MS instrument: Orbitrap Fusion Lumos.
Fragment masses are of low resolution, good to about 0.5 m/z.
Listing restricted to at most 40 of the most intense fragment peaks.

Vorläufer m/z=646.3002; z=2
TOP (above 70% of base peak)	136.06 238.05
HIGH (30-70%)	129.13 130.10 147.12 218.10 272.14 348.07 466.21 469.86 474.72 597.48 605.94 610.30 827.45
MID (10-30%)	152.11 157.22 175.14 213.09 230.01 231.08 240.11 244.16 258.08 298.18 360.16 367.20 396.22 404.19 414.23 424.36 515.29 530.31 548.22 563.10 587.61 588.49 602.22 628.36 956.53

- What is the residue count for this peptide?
  12 residues in total.

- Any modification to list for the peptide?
  Yes. Mods: phosphorylation on S1.

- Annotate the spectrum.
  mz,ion
147.12,y(1) +K
218.10,y(2) +A
515.29,y(5) +PAE
602.22,y(6) +S
827.45,y(8) +PK
414.23,y(8)(2+)
956.53,y(9) +E
563.10,y(11)(2+) +PA
129.13,y(1)-18
238.05,b(3)-98
367.20,b(4)-98
424.36,b(9)-98(2+)
597.48,precursor-98(2+)

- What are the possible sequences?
  1) S(ph)PAEPKSPAEAK [very strong]

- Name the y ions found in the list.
  y1, y2, y5, y6, y8, y9 and y11.

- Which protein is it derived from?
  Neurofilament heavy polypeptide (Nefh, P19246), residues 565 to 576.

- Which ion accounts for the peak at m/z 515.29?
  The peak at m/z 515.29 is the ion y(5), which here means the last 5 residues (PAEAK), charge 1+.